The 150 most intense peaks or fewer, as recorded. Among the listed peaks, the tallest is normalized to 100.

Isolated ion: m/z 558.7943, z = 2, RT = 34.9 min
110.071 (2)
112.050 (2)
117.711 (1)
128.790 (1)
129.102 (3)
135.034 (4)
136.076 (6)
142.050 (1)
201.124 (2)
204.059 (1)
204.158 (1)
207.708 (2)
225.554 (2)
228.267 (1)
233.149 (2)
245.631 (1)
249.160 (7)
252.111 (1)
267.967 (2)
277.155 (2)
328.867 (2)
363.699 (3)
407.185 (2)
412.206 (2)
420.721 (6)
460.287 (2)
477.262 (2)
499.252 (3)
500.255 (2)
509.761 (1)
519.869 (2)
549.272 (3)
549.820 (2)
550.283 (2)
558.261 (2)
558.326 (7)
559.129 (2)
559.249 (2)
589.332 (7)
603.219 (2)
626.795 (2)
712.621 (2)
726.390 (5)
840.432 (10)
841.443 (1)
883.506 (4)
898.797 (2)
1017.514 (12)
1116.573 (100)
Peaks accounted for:
y4+ 460.287
y5+ +E 589.332
y6+ +H 726.390
y6++ 363.699
y7+ +N 840.432
y7++ 420.721
y8++ +L 477.262
b2+ +YL 277.155
y7-NH3++ 412.206
a2+ 249.160
parent-NH3++ 550.283
imm(H) 110.071
imm(Y) 136.076
y7+ iso1 841.443
Candidate peptides:
- YLNHEVSRV: 99%
PTMs: none | Monoisotopic mass: 1115.5724 Da | Matched intensity: 23% | Bond coverage: 5 of 8 | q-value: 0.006 | Neutral mass: 1115.574 Da

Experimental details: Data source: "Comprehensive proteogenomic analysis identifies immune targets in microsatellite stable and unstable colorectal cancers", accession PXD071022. Species sampled: Homo sapiens. The sample: material: primary tumor tissue (colon); clinical group: colorectal adenocarcinoma; extract: HLA class I peptides (W6/32 immunoprecipitation). These peptides were analyzed without prior protease digestion. Tandem mass spectra were obtained on Orbitrap Ascend.